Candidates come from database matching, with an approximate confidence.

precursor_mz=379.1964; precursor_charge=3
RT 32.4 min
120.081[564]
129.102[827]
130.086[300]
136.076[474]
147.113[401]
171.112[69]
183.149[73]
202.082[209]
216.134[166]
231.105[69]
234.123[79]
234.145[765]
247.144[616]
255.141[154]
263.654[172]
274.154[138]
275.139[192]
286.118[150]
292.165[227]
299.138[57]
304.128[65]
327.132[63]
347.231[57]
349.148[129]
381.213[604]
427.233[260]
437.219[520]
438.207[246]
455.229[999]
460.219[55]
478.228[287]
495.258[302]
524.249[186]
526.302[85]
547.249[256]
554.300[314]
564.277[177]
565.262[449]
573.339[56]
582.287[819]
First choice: KYYVSNFSK
Assignment confidence: 99%
Also possible: none
Modified residues: none
Chemical formula: C54H78N12O15
Monoisotopic mass: 1134.5710 Da
Intensity explained: 82%
Bond coverage: 7 of 8
Residues whose order the peaks leave open: K1-Y2
Fragment annotation: y(1) = 147.11 | y(2) = 234.15 | y(3) = 381.21 | y(4) = 495.26 | y(5) = 582.29 | b(2) = 292.17 | b(3) = 455.23 | b(4) = 554.30 | y(1)-H2O = 129.10 | y(1)-NH3 = 130.09 | y(2)-H2O = 216.13 | y(4)-NH3 = 478.23 | y(5)-H2O = 564.28 | y(5)-NH3 = 565.26 | b(2)-H2O = 274.15 | b(2)-NH3 = 275.14 | b(3)-H2O = 437.22 | b(3)-NH3 = 438.21 | a(3) = 427.23 | a(4) = 526.30 | int(SN) = 202.08 | int(YY-CO) = 299.14 | int(YY) = 327.13 | int(SNF) = 349.15 | imm F = 120.08 | imm Y = 136.08

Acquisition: Source species: Homo sapiens. Protein cleavage by trypsin. Fragmentation | HCD.